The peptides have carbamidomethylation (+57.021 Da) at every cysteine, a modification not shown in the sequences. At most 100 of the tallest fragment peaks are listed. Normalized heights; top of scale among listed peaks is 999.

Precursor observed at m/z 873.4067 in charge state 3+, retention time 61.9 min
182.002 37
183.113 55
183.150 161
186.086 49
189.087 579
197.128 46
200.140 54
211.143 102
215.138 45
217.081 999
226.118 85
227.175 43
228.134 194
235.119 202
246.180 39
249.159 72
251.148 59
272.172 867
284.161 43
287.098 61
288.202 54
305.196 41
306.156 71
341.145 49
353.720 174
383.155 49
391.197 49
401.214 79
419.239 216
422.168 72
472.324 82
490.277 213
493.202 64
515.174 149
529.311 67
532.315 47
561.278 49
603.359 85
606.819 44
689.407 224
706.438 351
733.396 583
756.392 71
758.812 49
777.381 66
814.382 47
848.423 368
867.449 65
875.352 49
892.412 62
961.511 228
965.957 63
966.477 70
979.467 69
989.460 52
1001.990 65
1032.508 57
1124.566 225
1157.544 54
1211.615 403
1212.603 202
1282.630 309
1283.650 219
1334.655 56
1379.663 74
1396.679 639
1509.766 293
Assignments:
  272.172 y2 +PR
  401.214 y3 +E
  529.311 y4 +K
  733.396 y6 +GF
  848.423 y7 +D
  961.511 y8 +I
  1124.566 y9 +Y
  1211.615 y10 +S
  1282.630 y11 +A
  1396.679 y12 +N
  1509.766 y13 +I
  965.957 y17^2
  217.081 b2 +SE
  1379.663 y12-NH3
  189.087 a2
  186.086 internal NA
  200.140 internal IN-CO
  228.134 internal IN
  391.197 internal NYI
  422.168 internal GSNY
Candidate: SEIN(deam)GDAGSNYINASYIDGFKEPR
Posterior probability: 65%
Other possibilities: SEINGDAGSNYINASYIDGFKEPR as its M+1 isotope (30%)
Observed mass: 2617.198 Da

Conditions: The origin of the sample is Homo sapiens. Dissociation method: HCD.